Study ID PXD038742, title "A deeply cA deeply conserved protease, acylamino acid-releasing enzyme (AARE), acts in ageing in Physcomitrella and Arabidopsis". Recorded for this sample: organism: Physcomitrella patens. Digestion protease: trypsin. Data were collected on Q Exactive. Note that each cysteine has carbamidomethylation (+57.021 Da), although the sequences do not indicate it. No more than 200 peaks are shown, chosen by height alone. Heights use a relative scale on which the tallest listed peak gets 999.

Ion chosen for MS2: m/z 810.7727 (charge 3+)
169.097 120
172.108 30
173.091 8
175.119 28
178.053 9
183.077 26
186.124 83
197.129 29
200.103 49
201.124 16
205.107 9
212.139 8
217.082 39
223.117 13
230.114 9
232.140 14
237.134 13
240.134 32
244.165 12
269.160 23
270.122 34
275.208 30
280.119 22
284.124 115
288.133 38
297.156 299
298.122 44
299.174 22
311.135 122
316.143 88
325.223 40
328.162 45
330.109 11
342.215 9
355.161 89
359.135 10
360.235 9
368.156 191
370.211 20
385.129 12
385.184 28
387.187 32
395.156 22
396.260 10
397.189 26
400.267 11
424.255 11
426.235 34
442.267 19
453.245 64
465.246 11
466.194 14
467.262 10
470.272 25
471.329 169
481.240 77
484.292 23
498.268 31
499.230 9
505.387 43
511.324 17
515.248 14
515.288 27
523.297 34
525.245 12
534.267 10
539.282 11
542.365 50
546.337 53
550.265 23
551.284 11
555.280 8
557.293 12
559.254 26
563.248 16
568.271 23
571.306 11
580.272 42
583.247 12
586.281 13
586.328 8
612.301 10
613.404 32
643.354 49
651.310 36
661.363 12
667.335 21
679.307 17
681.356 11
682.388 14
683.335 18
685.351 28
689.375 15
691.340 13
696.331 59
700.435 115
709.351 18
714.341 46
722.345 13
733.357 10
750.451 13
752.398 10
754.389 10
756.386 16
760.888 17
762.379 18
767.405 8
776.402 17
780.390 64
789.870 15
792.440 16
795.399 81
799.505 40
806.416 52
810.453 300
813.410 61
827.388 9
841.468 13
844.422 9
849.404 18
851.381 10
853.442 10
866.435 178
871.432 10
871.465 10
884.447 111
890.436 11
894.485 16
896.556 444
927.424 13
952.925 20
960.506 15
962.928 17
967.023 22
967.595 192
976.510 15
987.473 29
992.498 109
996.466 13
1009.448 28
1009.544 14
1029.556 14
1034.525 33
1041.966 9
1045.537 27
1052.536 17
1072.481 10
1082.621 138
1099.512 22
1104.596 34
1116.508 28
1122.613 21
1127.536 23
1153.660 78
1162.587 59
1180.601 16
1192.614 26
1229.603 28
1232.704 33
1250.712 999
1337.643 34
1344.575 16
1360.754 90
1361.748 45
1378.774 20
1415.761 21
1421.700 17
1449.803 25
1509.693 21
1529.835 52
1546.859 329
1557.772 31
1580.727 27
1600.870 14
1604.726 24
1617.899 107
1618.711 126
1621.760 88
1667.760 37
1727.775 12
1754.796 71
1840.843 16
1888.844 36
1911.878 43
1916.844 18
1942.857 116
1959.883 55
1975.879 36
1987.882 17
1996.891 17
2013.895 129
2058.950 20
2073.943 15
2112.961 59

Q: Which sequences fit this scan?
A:
#1 QAQGISEVAPAQPADAPVSAAPVKK: 0.99

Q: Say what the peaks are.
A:
int AP 169.097
a2 172.108
b2-NH3 183.077
int PV 197.129
b2 200.103
int IS 201.124
int SE 217.082
int SAA 230.114
int APA 240.134
y2 275.208
int PAD 284.124
int PAQ 297.156
int QGI 299.174
b3-NH3 311.135
int PVK 325.223
b3 328.162
int PADA 355.161
b4-NH3 368.156
int AQGI 370.211
b4 385.184
int GISE 387.187
int APVK 396.260
int PVSAA 426.235
int PAQPA 465.246
a5 470.272
y4 471.329
b5-NH3 481.240
b5 498.268
y5 542.365
int PADAPV 551.284
b6-NH3 568.271
int PAQPAD 580.272
y6 613.404
b7-H2O 696.331
y7 700.435
b7 714.341
b8-H2O 795.399
y8 799.505
b8 813.410
b9-H2O 866.435
b9 884.447
y9 896.556
y20²⁺ 967.023
y10 967.595
b11-H2O 1034.525
b11 1052.536
y11 1082.621
y12 1153.660
b12-H2O 1162.587
b12 1180.601
y13-H2O 1232.704
y13 1250.712
y14-H2O 1360.754
y14-H2O isotope 1361.748
y14 1378.774
y15 1449.803
y16-NH3 1529.835
y16 1546.859
y17-NH3 1600.870
y17 1617.899

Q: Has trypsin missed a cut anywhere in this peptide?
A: 1, namely after K24.

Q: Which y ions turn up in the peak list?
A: y2, y4, y5, y6, y7, y8, y9, y10, y11, y12, y13, y14, y15, y16, y17 and y20.

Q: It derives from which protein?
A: Ribosomal protein L19 (LOC112277606, A9S5S6, Physcomitrium patens), residues 181 to 205.